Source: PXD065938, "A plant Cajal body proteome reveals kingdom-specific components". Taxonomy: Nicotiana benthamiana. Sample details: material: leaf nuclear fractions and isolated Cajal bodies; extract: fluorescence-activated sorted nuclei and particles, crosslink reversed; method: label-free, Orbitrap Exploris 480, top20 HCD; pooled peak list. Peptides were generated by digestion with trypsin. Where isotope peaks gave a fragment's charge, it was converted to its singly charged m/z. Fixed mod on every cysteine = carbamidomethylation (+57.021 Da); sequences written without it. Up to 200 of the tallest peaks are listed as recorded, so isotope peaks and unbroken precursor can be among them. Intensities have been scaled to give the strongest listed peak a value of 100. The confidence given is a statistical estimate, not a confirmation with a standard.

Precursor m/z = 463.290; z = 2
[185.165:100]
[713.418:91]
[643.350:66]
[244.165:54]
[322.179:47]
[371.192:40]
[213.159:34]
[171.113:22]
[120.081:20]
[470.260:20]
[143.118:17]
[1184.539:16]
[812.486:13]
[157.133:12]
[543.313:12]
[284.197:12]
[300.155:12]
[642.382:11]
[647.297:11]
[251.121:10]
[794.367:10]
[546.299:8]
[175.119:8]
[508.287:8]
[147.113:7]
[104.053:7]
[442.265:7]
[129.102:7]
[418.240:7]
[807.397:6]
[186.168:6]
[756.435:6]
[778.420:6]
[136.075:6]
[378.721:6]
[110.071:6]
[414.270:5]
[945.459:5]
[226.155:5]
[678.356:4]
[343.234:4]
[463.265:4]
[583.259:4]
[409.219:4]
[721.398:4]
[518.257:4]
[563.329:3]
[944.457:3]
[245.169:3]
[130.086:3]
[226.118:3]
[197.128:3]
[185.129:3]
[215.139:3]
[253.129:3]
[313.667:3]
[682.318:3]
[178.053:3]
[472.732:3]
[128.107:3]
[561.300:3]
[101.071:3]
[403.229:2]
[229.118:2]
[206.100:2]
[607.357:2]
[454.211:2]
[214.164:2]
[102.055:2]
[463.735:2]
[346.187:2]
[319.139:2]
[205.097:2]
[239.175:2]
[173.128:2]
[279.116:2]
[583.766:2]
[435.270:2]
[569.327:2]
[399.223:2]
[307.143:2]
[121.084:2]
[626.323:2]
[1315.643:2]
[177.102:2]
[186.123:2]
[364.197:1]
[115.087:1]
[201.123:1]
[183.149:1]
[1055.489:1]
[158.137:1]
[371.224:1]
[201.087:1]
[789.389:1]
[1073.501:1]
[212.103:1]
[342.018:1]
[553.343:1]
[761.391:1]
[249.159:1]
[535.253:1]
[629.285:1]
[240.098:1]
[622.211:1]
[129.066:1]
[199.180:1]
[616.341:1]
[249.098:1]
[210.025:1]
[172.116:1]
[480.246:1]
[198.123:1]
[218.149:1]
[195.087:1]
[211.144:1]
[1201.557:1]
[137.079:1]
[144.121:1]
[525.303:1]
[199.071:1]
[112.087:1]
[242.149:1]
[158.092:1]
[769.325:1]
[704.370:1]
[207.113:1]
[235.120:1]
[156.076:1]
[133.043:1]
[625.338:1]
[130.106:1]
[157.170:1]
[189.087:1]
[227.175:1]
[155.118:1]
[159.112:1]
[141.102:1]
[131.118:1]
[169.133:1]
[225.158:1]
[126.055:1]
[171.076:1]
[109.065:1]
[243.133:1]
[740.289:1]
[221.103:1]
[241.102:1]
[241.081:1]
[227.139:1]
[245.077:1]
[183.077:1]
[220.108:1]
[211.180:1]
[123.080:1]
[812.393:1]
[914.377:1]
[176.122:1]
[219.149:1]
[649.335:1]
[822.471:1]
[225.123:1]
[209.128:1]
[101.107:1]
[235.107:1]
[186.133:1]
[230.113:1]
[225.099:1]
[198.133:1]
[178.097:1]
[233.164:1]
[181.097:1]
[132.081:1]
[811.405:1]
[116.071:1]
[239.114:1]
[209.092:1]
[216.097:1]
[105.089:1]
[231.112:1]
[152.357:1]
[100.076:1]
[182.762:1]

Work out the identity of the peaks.
y1 +K (147.11); y2 +P (244.17); y3 +V (343.23); y4 +A (414.27); y5 +E (543.31); y6 +V (642.38); y7 +A (713.42); y8 +V (812.49); b2 +LV (213.16); b3 +A (284.20); y1-H2O (129.10); y1-NH3 (130.09); y2-H2O (226.16); y2-NH3 (227.14); y5-H2O (525.30); a2 (185.17); internal AVE (300.16); internal AVEA (371.19); internal VAVE (399.22); Imm-K (101.11); Imm-E (102.06); y1-H2O 13C (130.11); a2 13C (186.17); b2 13C (214.16); y2 13C (245.17)

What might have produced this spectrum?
{"LVAVEAVPK": "confident, 99%"}

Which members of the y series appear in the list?
y1, y2, y3, y4, y5, y6, y7 and y8.

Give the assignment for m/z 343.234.
For m/z 343.234, the assignment is y3: the last 3 residues (VPK), charge 1+.

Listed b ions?
b2 and b3.

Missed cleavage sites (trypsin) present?
None.